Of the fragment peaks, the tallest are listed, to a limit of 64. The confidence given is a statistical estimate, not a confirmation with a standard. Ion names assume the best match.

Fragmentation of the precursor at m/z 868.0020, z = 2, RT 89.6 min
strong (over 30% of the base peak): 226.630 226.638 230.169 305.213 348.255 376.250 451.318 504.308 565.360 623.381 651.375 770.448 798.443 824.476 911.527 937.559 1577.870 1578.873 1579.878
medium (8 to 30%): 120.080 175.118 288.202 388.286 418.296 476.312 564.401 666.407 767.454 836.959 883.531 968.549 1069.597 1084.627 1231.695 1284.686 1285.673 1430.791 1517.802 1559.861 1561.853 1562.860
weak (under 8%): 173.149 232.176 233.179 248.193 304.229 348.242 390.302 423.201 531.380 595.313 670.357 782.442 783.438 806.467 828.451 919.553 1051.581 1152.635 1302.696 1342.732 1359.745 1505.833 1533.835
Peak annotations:
ion	m/z
y1	451.318
y2	565.360
y3	666.407
y4	767.454
y5	824.476
y6	937.559
y7	1084.627
y8	1231.695
y9	1359.745
b1	376.250
b2	504.308
b3	651.375
b4	798.443
b5	911.527
b6	968.549
b7	1069.597
b9	1284.686
y5-H2O	806.467
y6-H2O	919.553
y9-NH3	1342.732
b7-H2O	1051.581
b8-H2O	1152.635
a1	348.255
a2	476.312
a3	623.381
a4	770.448
a5	883.531
internal QFF	423.201
imm F	120.080
tag ion	305.213
b9 isotope	1285.673
Hits: {"[TMTpro]-AQFFLGTTNK[TMTpro]": "99%"}
Chemical formula: C68[13C]14H129N15[15N]4O21
Monoisotopic mass: 1733.9962 Da
Precursor error: -3.9 ppm
Matched intensity: 63%
Bond coverage: 9 of 9
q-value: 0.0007
Protein match: Armadillo repeat-containing protein 1 (Armc1, Q9D7A8)
Residues: 131-140
Neutral mass: 1733.989 Da
Order not shown by the fragments: none

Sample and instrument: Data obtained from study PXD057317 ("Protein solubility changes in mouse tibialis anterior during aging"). organism=Mus musculus. Proteolysis: trypsin. How were the spectra acquired? On Orbitrap Exploris 480, using HCD.